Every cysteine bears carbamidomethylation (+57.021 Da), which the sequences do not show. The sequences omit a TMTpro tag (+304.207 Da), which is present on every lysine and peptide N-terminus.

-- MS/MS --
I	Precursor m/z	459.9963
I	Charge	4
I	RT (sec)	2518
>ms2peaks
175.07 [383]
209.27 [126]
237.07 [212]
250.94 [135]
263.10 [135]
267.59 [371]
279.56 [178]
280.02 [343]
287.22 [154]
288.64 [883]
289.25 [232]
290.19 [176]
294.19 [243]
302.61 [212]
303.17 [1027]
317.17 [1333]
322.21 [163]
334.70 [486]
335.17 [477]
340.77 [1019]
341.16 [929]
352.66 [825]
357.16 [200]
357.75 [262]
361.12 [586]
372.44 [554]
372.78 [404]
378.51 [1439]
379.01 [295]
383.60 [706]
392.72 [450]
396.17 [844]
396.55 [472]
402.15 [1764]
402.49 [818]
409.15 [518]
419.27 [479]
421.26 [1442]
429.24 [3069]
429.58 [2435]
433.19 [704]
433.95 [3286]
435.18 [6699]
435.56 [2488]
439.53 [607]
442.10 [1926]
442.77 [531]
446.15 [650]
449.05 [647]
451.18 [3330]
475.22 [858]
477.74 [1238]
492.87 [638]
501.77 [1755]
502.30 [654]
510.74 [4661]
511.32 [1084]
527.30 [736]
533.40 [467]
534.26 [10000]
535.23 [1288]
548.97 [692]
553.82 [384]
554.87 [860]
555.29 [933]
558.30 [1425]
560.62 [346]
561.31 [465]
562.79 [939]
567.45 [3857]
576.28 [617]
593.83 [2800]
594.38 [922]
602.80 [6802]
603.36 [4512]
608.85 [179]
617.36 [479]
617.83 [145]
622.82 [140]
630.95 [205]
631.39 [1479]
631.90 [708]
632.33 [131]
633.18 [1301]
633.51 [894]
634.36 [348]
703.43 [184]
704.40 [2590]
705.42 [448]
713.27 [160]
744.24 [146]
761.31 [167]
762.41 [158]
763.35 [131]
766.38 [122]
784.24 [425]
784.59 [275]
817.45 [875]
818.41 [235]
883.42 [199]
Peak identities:
ion	m/z
y1+	175.07
y3+	361.12
y4+	475.22
y5+	576.28
y5++	288.64
y7+	784.24
y7++	392.72
y8++	442.10
y9++	510.74
y9+++	341.16
y10++	567.45
y11++	602.80
y11+++	402.49
y12+++	435.18
b1+	419.27
b2+	534.26
b3+	633.18
b4+	704.40
b5+	817.45
b6++	477.74
b7++	527.30
b8++	562.79
b9++	631.39
y5-H2O+ or y10-H2O++	558.30
b2+ 13C	535.23
b4+ 13C	705.42
b5+ 13C	818.41
Best candidate: NDVALHVAHTNADR (confidence 99%)
Elemental formula: C71[13C]7H126N24[15N]2O25 | Monoisotopic mass: 1835.9563 Da | Mass error: -0.1 ppm | Source protein: GTP cyclohydrolase 1 type 2 homolog (KY5_2360c, A0A291Q753) | Organism: Streptomyces formicae

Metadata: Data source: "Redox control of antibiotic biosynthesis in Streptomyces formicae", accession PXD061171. Sample: Streptomyces formicae. The protein sample was treated with trypsin for digestion. The mass spectrometer used was Orbitrap Eclipse, with CID as the fragmentation method. The fragment scans are low resolution (about ±0.5 m/z).